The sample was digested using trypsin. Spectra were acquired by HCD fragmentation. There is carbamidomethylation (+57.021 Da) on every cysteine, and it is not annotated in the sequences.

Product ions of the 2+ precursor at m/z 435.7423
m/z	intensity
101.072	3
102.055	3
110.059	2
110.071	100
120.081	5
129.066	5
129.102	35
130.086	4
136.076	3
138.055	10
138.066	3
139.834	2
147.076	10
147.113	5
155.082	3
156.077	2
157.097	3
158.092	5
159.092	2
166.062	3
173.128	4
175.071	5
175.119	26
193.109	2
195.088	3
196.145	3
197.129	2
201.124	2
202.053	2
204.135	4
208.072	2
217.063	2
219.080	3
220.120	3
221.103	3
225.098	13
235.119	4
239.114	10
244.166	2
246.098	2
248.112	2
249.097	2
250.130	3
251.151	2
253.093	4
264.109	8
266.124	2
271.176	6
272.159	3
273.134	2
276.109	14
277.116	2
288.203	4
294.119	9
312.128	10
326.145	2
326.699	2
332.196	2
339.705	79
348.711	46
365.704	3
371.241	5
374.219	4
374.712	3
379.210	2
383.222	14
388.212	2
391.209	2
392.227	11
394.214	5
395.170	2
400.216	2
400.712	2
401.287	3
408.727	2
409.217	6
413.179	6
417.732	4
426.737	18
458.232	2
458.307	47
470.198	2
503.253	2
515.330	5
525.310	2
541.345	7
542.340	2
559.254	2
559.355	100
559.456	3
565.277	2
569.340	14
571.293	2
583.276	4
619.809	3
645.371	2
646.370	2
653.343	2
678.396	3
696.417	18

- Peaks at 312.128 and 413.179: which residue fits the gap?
  Measured gap 101.051 versus residue mass 101.048: a match to threonine (T).

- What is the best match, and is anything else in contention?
  #1 SSHTGLIR [secure]

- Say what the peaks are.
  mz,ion
110.071,immonium H
147.076,a2
158.092,y1-NH3
175.071,b2
175.119,y1
221.103,int HT-H2O
225.098,int SH
239.114,int HT
271.176,y2-NH3
272.159,int TGL
288.203,y2
294.119,b3-H2O
312.128,b3
326.145,int SHT
339.705,y6-H2O²⁺
348.711,y6²⁺
383.222,y7-H2O²⁺
392.227,y7²⁺
395.170,b4-H2O
401.287,y3
409.217,int HTGL
413.179,b4
426.737,precursor-H2O²⁺
458.307,y4
470.198,b5
541.345,y5-H2O
559.355,y5
565.277,b6-H2O
696.417,y6

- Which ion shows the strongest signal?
  It is y5 at m/z 559.355: the last 5 residues (TGLIR), charge 1+.

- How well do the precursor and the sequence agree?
  Referenced to the computed m/z of 435.7432, the error is -2.1 ppm.

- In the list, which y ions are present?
  y1, y2, y3, y4, y5, y6 and y7.

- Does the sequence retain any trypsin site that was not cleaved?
  Missed cleavages: none.